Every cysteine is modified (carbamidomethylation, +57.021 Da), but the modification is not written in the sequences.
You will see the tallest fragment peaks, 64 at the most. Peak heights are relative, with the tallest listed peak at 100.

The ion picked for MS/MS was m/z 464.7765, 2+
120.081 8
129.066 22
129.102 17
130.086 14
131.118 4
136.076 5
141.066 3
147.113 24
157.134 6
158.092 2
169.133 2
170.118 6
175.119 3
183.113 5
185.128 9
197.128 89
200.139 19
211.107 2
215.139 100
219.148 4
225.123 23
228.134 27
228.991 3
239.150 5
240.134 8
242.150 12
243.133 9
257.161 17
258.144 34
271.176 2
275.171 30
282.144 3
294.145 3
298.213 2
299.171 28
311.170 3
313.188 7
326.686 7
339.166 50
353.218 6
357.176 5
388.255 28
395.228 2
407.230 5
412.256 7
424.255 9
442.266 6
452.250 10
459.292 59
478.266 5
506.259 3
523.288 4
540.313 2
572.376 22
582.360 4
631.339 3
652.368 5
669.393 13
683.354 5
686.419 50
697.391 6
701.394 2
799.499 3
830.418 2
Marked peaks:
147.113: y1+
275.171: y2+
388.255: y3+
459.292: y4+
572.376: y5+
686.419: y6+
799.499: y7+
243.133: b2+
357.176: b3+
129.102: y1-H2O+
130.086: y1-NH3+
257.161: y2-H2O+
258.144: y2-NH3+
442.266: y4-NH3+
669.393: y6-NH3+
225.123: b2-H2O+
339.166: b3-H2O+
452.250: b4-H2O+
523.288: b5-H2O+
215.139: a2+
157.134: int. LA-CO
185.128: int. LA
200.139: int. IN-CO
228.134: int. IN
242.150: int. IQ
298.213: int. LAI
299.171: int. NLA
313.188: int. AIQ
412.256: int. INLA
Match: EINLAIQK (0.99)
Mods: none
Theoretical neutral mass: 927.5389 Da
Mass error: -0.5 ppm
Intensity explained: 72%
Bonds covered: 7 of 7
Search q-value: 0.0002
Observed mass: 927.538 Da
Residues the ladder does not order: none

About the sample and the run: Experimental condition: organism: Metallosphaera javensis; material: whole cells; treatment: none (host monoculture). The proteins were cleaved with trypsin. Precursors were fragmented using HCD; instrument: Orbitrap Exploris 480.